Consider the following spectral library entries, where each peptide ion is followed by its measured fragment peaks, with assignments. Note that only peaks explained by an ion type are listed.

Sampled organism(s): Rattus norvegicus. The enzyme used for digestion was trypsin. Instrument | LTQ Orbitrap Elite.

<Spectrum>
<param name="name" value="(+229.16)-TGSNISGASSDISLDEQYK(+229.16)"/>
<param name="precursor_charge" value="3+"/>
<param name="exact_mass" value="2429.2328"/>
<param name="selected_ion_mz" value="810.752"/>
<mz>136.076 230.170 272.089 290.098 298.141 316.151 376.275 475.276 539.339 589.314 667.397 674.403 702.398 789.430 796.441 846.453 911.468 917.490 1206.582</mz>
<intensity>8.7 100.0 14.4 17.4 8.7 10.1 80.7 7.0 77.5 59.8 35.1 25.4 64.1 43.9 33.7 45.5 65.9 41.8 65.9</intensity>
<ion>"Y immonium" "cleaved tag" "internal SSD-H2O" "internal SSD" "internal SDI-H2O" "internal SDI" "y1" "b3" "y2" "b4" "y3" "a5" "b5" "b6" "y4" "b7" "y5" "b8" "b11"</ion>
</Spectrum>
How sure: confident

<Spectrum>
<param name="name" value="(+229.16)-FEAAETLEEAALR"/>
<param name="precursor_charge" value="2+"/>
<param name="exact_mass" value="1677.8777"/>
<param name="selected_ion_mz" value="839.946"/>
<mz>102.055 120.081 175.119 230.170 271.177 272.124 342.216 344.183 349.245 377.238 413.253 430.277 478.291 506.282 549.323 559.319 577.322 648.357 688.373 777.400 801.454 860.448 878.447 902.508 991.533 1302.652</mz>
<intensity>9.7 13.9 43.4 100.0 12.5 4.2 4.2 4.3 11.3 24.9 5.5 26.2 10.8 30.6 6.0 15.9 18.5 13.6 6.8 23.3 6.8 10.3 21.1 7.3 15.2 16.7</intensity>
<ion>"E immonium" "F immonium" "y1" "cleaved tag" "y2-NH3" "internal EAA" "y3-NH3" "internal ETL" "a1" "b1" "y4-NH3" "y4" "a2" "b2" "a3" "y5" "b3" "b4" "y6" "b5" "y7" "b6-H2O" "b6" "y8" "b7" "y12"</ion>
</Spectrum>
How sure: confident